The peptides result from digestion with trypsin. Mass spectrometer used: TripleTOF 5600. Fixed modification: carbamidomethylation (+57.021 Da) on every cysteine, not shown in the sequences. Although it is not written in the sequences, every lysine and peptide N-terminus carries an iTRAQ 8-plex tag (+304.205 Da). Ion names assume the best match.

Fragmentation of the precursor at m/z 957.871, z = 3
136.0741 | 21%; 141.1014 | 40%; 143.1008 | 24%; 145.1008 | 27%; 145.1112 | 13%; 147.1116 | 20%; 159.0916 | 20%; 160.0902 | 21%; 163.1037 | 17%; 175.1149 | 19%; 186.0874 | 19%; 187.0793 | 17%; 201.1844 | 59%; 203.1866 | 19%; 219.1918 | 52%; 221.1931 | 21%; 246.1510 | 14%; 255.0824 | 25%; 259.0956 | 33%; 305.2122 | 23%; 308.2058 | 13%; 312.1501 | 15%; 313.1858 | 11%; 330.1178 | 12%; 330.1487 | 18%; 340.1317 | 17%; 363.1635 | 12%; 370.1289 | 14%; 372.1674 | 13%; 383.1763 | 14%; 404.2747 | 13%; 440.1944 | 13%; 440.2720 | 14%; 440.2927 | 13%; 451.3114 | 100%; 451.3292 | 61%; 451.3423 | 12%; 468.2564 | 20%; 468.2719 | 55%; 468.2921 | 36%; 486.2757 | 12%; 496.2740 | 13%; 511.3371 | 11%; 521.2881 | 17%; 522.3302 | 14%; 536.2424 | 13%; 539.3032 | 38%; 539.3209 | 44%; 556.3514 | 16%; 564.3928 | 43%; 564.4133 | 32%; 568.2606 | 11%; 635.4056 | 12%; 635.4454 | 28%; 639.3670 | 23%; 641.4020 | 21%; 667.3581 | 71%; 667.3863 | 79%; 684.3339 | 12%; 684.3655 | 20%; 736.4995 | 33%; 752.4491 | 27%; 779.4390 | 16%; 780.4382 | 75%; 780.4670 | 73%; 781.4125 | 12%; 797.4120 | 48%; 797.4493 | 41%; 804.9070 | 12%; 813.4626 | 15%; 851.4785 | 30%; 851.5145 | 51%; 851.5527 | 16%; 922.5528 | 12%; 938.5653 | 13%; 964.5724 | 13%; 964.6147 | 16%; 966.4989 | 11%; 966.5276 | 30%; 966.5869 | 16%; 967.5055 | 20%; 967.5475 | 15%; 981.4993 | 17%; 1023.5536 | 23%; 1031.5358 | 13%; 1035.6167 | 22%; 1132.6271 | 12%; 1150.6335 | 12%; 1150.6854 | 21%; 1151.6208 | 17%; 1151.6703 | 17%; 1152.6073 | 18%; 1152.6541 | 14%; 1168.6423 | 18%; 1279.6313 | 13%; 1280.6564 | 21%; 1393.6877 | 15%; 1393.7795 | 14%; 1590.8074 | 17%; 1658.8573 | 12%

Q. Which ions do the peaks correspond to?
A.
m/z 451.3114: y_1+
m/z 564.3928: y_2+
m/z 635.4454: y_3+
m/z 736.4995: y_4+
m/z 851.5145: y_5+
m/z 964.6147: y_6+
m/z 1035.6167: y_7+
m/z 468.2719: b_1+
m/z 539.3209: b_2+
m/z 780.4670: b_4+
m/z 966.5276: b_5+
m/z 1023.5536: b_6+
m/z 1151.6208: b_7+
m/z 1590.8074: b_11-H2O+
m/z 639.3670: a_3+
m/z 313.1858: internal-AQL
m/z 372.1674: internal-WGQ
m/z 136.0741: imm(Y)
m/z 159.0916: imm(W)
m/z 305.2122: intact tag

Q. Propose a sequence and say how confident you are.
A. YAQLWGQQNNTIDAIDTAIK, high, 99%

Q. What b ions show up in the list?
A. b1, b2, b4, b5, b6 and b7.